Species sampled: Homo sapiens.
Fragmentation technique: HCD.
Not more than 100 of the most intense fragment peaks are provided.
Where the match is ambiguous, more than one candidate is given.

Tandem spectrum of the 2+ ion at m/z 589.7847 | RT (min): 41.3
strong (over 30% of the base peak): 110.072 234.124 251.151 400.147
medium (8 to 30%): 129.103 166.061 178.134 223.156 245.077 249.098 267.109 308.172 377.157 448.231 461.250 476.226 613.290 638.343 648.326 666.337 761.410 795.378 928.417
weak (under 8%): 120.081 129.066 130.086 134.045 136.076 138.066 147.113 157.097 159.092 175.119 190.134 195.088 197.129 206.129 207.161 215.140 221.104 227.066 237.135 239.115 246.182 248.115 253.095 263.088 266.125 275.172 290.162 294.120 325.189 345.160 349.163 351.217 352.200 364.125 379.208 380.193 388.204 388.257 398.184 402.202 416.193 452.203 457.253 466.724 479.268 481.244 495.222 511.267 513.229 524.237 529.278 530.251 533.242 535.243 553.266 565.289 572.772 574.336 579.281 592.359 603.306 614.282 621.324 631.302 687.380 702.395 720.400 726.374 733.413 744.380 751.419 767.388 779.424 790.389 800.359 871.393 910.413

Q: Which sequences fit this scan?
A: LHGAWTLHED, very strong, 99%

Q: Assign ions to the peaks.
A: imm(H) at 110.072; internal-GA at 129.066; y1 at 134.045; imm(W) at 159.092; internal-HG at 195.088; internal-TL-H2O at 197.129; internal-TL at 215.140; a2 at 223.156; internal-HE-CO at 239.115; y2-H2O at 245.077; internal-HE-H2O at 249.098; b2 at 251.151; y2 at 263.088; internal-HGA at 266.125; internal-HE at 267.109; b3-H2O at 290.162; b3 at 308.172; a4 at 351.217; internal-TLH at 352.200; b4 at 379.208; internal-LHE at 380.193; y3 at 400.147; internal-GAWT at 416.193; internal-HGAW at 452.203; internal-TLHE at 481.244; y4-H2O at 495.222; y4 at 513.229; y9-H2O²⁺ at 524.237; y9²⁺ at 533.242; b5 at 565.289; y5 at 614.282; a6 at 638.343; b6-H2O at 648.326; b6 at 666.337; b7-H2O at 761.410; b7 at 779.424; y6 at 800.359; y7 at 871.393; y8-H2O at 910.413; y8 at 928.417

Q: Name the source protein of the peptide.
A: Calpain-5 (CAPN5, O15484), residues 359 to 368.

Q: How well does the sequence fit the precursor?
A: The expected m/z is 589.7831, making the error +2.7 ppm.